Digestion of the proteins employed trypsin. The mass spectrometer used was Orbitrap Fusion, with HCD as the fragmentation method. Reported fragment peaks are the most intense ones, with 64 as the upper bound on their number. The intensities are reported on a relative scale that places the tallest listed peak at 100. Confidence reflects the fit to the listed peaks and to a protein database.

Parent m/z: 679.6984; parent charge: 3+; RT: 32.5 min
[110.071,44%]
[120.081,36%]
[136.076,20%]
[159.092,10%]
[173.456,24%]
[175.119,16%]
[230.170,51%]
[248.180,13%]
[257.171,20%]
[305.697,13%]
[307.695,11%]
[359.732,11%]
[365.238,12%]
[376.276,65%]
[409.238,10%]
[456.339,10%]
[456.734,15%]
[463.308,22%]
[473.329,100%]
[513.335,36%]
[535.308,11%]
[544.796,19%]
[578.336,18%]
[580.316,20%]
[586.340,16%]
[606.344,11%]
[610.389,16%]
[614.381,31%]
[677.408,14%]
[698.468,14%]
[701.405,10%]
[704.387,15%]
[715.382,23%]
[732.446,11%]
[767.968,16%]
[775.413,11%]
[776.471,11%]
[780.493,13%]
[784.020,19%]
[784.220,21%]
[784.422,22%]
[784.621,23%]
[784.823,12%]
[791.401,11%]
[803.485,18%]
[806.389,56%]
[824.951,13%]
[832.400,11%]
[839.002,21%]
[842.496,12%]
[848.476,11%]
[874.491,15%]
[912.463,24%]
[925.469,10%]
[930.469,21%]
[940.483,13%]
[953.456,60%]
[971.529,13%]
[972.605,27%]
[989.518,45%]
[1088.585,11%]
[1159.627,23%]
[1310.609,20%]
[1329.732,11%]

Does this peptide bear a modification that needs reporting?
Yes, modified as follows: a TMT 6/10/11-plex tag on the N-terminus and a TMT 6/10/11-plex tag on K14.

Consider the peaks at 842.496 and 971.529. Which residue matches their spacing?
The gap equals 129.033 and corresponds to glutamate (E), which has a residue mass of 129.043.

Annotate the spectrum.
110.071 imm H, 120.081 imm F, 230.170 tag ion, 257.171 y2++, 307.695 y3++, 376.276 y1, 513.335 y2, 535.308 a3, 614.381 y3, 806.389 b6, 842.496 y5, 953.456 b7, 971.529 y6, 1310.609 b10

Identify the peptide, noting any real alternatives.
(tmt)-GEFDAGFIEDLTHK(tmt)
Reliability: almost certain
Next best: none

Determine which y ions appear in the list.
y1, y2, y3, y5 and y6.

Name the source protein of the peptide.
Centrosomal protein CCDC61 (CCDC61, Q9Y6R9), residues 44 to 57.

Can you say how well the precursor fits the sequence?
The expected m/z is 679.6946, making the error +5.6 ppm.

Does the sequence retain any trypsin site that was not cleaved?
No missed sites.